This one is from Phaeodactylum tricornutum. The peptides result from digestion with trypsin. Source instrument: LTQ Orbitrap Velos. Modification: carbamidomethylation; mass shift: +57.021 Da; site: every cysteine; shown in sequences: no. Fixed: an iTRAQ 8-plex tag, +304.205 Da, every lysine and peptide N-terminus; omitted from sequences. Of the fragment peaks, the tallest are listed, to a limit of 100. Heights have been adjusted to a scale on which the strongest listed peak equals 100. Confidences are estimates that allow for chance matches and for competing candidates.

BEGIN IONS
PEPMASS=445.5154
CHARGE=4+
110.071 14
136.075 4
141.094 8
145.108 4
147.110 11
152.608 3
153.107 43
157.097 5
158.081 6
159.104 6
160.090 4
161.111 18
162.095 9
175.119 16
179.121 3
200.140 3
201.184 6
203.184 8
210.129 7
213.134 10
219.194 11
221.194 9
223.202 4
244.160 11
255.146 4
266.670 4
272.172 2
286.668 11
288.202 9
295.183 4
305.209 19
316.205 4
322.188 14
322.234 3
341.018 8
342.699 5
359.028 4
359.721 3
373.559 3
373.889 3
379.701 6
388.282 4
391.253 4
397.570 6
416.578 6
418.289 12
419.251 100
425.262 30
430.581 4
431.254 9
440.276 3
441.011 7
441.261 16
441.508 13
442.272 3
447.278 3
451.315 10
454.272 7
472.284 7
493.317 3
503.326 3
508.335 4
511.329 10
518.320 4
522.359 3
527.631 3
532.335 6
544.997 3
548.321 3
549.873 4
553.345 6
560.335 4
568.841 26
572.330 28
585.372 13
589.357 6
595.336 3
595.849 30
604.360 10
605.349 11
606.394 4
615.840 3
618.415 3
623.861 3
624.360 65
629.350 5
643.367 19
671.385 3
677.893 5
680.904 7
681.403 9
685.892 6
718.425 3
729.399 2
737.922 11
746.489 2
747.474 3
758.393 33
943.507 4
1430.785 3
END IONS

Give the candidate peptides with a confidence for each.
{"NIGKDAFHIR": "99%"}

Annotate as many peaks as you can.
110.071 [imm(H)]; 175.119 [y1]; 213.134 [y3^2+]; 286.668 [y4^2+]; 288.202 [y2]; 305.209 [tag ion]; 322.188 [y5^2+]; 379.701 [y6^2+]; 391.253 [a1]; 397.570 [y7^3+]; 416.578 [y8^3+]; 419.251 [b1]; 425.262 [y3]; 441.011 [prec-H2O^4+]; 441.261 [prec-NH3^4+]; 441.508 [prec-NH3^4+ M+1]; 454.272 [y9^3+]; 511.329 [b4^2+]; 532.335 [b2]; 560.335 [b5-NH3^2+]; 568.841 [b5^2+]; 572.330 [y4]; 589.357 [b3]; 595.849 [y7^2+]; 604.360 [b6^2+]; 615.840 [y8-NH3^2+]; 624.360 [y8^2+]; 643.367 [y5]; 677.893 [b7^2+]; 680.904 [y9^2+]; 681.403 [y9^2+ M+1]; 737.922 [b8-NH3^2+]; 758.393 [y6]